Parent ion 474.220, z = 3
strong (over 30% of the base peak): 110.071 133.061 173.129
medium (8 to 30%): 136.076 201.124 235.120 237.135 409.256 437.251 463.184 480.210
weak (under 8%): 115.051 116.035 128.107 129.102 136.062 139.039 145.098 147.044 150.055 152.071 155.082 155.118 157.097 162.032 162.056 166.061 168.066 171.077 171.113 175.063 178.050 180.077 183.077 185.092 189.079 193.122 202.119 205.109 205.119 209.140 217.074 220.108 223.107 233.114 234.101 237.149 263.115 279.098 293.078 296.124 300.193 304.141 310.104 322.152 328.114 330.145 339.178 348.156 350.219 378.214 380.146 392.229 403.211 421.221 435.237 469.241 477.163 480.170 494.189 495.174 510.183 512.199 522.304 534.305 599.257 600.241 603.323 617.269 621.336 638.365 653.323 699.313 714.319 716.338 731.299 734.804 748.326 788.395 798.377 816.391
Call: no peptide assigned

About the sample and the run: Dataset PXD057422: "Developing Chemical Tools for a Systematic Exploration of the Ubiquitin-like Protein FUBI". The biological material was derived from Homo sapiens. For digestion, trypsin was used. Measured on Orbitrap Exploris 480. These are deconvoluted peaks, so an ion of higher charge, the precursor included, can appear at its 1+ m/z.